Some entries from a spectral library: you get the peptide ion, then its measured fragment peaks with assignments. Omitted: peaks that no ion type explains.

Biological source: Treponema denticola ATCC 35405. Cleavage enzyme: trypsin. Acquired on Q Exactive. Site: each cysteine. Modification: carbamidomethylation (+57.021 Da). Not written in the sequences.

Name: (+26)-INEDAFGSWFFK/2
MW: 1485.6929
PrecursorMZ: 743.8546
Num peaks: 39
120.08 79 immonium F
129.10 32 y1-H2O+
130.09 18 y1-NH3+
140.11 5 b1+
147.11 43 y1+
159.09 44 immonium W
219.11 5 AF internal
226.15 61 a2+
245.08 2 ED internal
246.12 2 SW-CO internal
254.15 100 b2+
267.15 15 FF-CO internal
274.12 14 SW internal
276.17 10 y2-H2O+
292.13 3 FGS internal
294.18 52 y2+
295.14 6 FF internal
306.16 8 WF-CO internal
313.13 22 GSW-H2O internal
316.12 2 EDA internal
331.14 15 GSW internal
334.16 9 WF internal
366.17 37 b3-NH3+
383.19 15 b3+
421.19 6 SWF internal
441.25 44 y3+
463.18 8 EDAF internal
481.19 43 b4-NH3+
498.22 35 b4+
552.23 11 b5-NH3+
569.26 24 b5+
627.33 14 y4+
714.36 8 y5+
771.38 26 y6+
918.45 16 y7+
989.49 12 y8+
1104.52 7 y9+
1215.56 2 y10-H2O+
1233.56 5 y10+
Conf.: high

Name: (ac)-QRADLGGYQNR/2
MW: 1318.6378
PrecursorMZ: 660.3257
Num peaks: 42
136.08 66 immonium Y
143.08 9 a1+
158.09 21 y1-NH3+
171.11 4 LG internal
175.12 77 y1+
272.14 21 y2-NH3+
289.16 11 y2+
309.17 4 b2-H2O+
327.18 9 b2+
380.20 3 b3-H2O+
398.21 4 b3+
400.20 10 y3-NH3+
406.17 3 YQN internal
417.22 9 y3+
495.23 13 b4-H2O+
496.22 9 b4-NH3+
513.24 56 b4+
575.29 28 y10++
580.29 7 y4+
609.31 3 b5-NH3+
626.32 5 b5+
637.31 21 y5+
651.32 91 p-H2O++
677.31 12 y6-NH3+
683.35 7 b6+
694.33 67 y6+
722.36 10 b7-H2O+
723.35 4 b7-NH3+
740.37 30 b7+
790.38 9 y7-NH3+
807.41 100 y7+
885.42 4 b8-H2O+
903.43 18 b8+
905.42 3 y8-NH3+
922.44 23 y8+
976.45 4 y9-NH3+
993.47 62 y9+
1003.49 12 a9+
1031.49 12 b9+
1117.54 4 a10+
1132.54 4 y10-NH3+
1145.53 9 b10+
Conf.: high

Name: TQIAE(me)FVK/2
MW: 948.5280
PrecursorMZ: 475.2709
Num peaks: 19
120.08 92 immonium F
129.10 100 y1-H2O+
130.09 56 y1-NH3+
147.11 85 y1+
202.12 5 a2+
212.10 11 b2-H2O+
213.09 5 b2-NH3+
230.11 55 b2+
246.18 27 y2+
315.20 5 a3+
328.19 47 IAE(me) internal
362.17 34 AE(me)F internal
393.25 25 y3+
461.24 5 AE(me)FV internal
519.28 7 y4-NH3+
536.31 11 y4+
607.34 27 y5+
720.43 17 y6+
831.46 5 y7-NH3+
Conf.: high